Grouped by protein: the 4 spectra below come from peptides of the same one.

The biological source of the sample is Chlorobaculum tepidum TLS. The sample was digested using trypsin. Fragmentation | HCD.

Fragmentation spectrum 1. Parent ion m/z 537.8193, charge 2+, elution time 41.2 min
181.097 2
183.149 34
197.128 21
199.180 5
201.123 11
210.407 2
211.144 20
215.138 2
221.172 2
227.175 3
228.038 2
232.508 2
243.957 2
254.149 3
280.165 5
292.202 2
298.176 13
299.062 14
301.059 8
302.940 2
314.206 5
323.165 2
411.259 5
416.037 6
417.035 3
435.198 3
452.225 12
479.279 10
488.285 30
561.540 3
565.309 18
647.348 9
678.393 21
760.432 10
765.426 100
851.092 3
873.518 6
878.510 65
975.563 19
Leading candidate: VPLSLIYNR
Posterior probability: 99%
Fragment assignments:
183.149	internal PL-CO
197.128	b2
199.180	internal LI-CO
201.123	internal LS
211.144	internal PL
227.175	internal LI
280.165	internal PLS-H2O
292.202	b3-H2O
298.176	internal PLS
314.206	internal LSL
411.259	internal PLSL
435.198	y3-NH3
452.225	y3
479.279	y8-H2O^2
488.285	y8^2
565.309	y4
678.393	y5
765.426	y6
878.510	y7
975.563	y8

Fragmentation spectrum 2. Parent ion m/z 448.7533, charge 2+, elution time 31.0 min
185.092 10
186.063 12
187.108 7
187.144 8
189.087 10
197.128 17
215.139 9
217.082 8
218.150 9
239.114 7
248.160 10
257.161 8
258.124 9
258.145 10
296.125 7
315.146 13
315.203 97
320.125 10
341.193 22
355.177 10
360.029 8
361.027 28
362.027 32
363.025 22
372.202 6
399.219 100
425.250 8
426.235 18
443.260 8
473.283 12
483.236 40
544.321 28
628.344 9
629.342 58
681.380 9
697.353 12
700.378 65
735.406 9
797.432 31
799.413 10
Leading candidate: VPAWQPAK
Posterior probability: 99%
Fragment assignments:
197.128	b2
218.150	y2
258.124	internal AW
315.146	internal WQ
315.203	y3
355.177	internal PAW
399.219	y7^2
425.250	y4-H2O
426.235	y4-NH3
443.260	y4
483.236	internal PAWQ
629.342	y5
700.378	y6
797.432	y7

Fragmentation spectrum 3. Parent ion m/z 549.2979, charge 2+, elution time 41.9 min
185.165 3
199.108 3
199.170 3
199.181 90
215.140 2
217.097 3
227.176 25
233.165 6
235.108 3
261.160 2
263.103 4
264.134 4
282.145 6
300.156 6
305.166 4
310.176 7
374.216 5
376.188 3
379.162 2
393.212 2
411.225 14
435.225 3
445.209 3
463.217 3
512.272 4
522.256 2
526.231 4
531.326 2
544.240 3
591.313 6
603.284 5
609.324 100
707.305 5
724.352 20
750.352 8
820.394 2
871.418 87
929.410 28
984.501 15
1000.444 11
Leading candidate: LLFDPTTYK
Posterior probability: 99%
Fragment assignments:
199.108	internal PT
199.181	a2
227.176	b2
233.165	internal LF-CO
235.108	internal FD-CO
261.160	internal LF
263.103	internal FD
282.145	internal PTT-H2O
300.156	internal PTT
305.166	y5^2
310.176	y2
376.188	internal LFD
393.212	y3-H2O
411.225	y3
463.217	internal PTTY
512.272	y4
591.313	y5-H2O
609.324	y5
724.352	y6
871.418	y7
984.501	y8

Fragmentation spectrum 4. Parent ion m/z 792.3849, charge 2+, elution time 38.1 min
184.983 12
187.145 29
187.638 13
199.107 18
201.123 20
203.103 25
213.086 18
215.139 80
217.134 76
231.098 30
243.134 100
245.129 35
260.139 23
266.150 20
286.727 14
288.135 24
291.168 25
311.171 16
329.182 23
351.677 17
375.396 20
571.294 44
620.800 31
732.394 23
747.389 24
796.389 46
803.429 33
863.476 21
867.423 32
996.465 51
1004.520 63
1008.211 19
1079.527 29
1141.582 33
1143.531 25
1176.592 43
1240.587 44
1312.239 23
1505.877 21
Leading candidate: IETPFEAGTM[Oxidation]SIGSK
Posterior probability: 99%
Fragment assignments:
215.139	a2
243.134	b2
291.168	y3
620.800	y12^2
732.394	y8-CH4SO
796.389	y8
803.429	y9-CH4SO
867.423	y9
996.465	y10
1143.531	y11
1176.592	y12-CH4SO
1240.587	y12

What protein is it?
prolyl oligopeptidase (CT1301, Q8KCV9).

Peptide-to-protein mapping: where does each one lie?
LLFDPTTYK (108-116), IETPFEAGTMSIGSK (369-383), VPLSLIYNR (445-453), VPAWQPAK (634-641).

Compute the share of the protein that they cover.
6%, that is 41 of 695 residues.